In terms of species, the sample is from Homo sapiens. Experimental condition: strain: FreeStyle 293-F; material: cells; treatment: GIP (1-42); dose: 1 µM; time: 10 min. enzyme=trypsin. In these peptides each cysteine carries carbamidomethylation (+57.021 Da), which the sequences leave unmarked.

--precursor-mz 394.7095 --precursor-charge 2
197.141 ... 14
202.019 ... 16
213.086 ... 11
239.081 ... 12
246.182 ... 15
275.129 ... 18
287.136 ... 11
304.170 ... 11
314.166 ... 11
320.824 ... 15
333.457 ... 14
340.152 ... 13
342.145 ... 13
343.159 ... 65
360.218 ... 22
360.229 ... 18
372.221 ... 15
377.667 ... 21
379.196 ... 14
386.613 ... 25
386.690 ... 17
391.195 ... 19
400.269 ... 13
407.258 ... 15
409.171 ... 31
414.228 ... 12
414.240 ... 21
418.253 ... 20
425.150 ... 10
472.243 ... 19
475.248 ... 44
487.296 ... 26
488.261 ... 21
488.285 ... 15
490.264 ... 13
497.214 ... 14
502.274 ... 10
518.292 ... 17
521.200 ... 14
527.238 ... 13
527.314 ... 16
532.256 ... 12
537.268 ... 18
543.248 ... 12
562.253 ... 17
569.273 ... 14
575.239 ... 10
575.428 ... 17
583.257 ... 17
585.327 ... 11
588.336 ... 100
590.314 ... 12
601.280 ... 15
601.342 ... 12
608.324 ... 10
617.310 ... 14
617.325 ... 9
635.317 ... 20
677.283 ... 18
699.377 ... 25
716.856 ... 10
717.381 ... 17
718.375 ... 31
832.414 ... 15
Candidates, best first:
- AEIDNVK, 98%
PTMs: none | Chemical formula: C33H57N9O13 | Calculated monoisotopic mass: 787.4076 Da | Precursor mass error: -4.0 ppm | Bond coverage: 5 of 6 | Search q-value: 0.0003 | Protein: Keratin, type II cytoskeletal 5 (KRT5, P13647) | Precursor neutral mass: 787.404 Da | Order taken from the database: V6-K7
Peaks accounted for:
197.141 ... 14 n/a
202.019 ... 16 n/a
213.086 ... 11 n/a
239.081 ... 12 n/a
246.182 ... 15 y(2)
275.129 ... 18 n/a
287.136 ... 11 n/a
304.170 ... 11 n/a
314.166 ... 11 b(3)
320.824 ... 15 n/a
333.457 ... 14 n/a
340.152 ... 13 n/a
342.145 ... 13 n/a
343.159 ... 65 n/a
360.218 ... 22 n/a
360.229 ... 18 y(3)
372.221 ... 15 n/a
377.667 ... 21 n/a
379.196 ... 14 n/a
386.613 ... 25 n/a
386.690 ... 17 n/a
391.195 ... 19 n/a
400.269 ... 13 n/a
407.258 ... 15 n/a
409.171 ... 31 n/a
414.228 ... 12 n/a
414.240 ... 21 n/a
418.253 ... 20 n/a
425.150 ... 10 n/a
472.243 ... 19 n/a
475.248 ... 44 y(4)
487.296 ... 26 n/a
488.261 ... 21 n/a
488.285 ... 15 n/a
490.264 ... 13 n/a
497.214 ... 14 n/a
502.274 ... 10 n/a
518.292 ... 17 n/a
521.200 ... 14 n/a
527.238 ... 13 n/a
527.314 ... 16 n/a
532.256 ... 12 n/a
537.268 ... 18 n/a
543.248 ... 12 b(5)
562.253 ... 17 n/a
569.273 ... 14 n/a
575.239 ... 10 n/a
575.428 ... 17 n/a
583.257 ... 17 n/a
585.327 ... 11 n/a
588.336 ... 100 y(5)
590.314 ... 12 n/a
601.280 ... 15 n/a
601.342 ... 12 n/a
608.324 ... 10 n/a
617.310 ... 14 n/a
617.325 ... 9 n/a
635.317 ... 20 n/a
677.283 ... 18 n/a
699.377 ... 25 y(6)-H2O
716.856 ... 10 n/a
717.381 ... 17 y(6)
718.375 ... 31 n/a
832.414 ... 15 n/a